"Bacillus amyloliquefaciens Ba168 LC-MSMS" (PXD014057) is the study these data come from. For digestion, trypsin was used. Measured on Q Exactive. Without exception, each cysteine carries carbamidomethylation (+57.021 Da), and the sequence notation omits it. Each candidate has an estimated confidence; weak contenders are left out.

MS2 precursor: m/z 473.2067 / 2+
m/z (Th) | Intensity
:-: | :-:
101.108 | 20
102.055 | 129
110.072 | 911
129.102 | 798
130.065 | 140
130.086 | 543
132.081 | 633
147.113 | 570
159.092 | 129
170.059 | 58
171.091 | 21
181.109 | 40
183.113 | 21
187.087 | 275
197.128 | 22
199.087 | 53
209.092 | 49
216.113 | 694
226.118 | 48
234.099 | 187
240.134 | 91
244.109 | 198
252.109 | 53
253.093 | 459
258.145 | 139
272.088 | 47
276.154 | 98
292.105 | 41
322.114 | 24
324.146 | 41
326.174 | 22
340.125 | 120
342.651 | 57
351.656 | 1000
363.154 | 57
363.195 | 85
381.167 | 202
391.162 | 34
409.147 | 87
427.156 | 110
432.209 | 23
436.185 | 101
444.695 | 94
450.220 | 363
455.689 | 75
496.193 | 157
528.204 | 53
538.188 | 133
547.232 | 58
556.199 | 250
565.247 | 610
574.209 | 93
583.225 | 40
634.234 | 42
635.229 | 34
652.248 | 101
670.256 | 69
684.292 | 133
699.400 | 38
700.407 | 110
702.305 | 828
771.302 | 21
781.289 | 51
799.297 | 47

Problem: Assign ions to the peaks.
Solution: immonium K = 101.108 | immonium E = 102.055 | immonium H = 110.072 | y1-18 = 129.102 | y1-17 = 130.086 | y1 = 147.113 | immonium W = 159.092 | a2 = 216.113 | b2 = 244.109 | internal-HD = 253.093 | y2-18 = 258.145 | y2 = 276.154 | internal-HDS-18 = 322.114 | internal-WH = 324.146 | internal-HDS = 340.125 | y6-18^2+ = 342.651 | y6^2+ = 351.656 | b3-18 = 363.154 | b3 = 381.167 | internal-HDSS = 427.156 | y4-18 = 432.209 | y7-17^2+ = 436.185 | y7^2+ = 444.695 | y4 = 450.220 | b4 = 496.193 | y5-18 = 547.232 | y5 = 565.247 | b5 = 583.225 | b6-18 = 652.248 | b6 = 670.256 | y6-18 = 684.292 | y6 = 702.305 | a7 = 771.302 | b7-18 = 781.289 | b7 = 799.297

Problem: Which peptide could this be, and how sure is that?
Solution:
- GWHDSSEK (prob. 99%)

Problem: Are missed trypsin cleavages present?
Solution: None present.

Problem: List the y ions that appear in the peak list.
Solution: y1, y2, y4, y5, y6 and y7.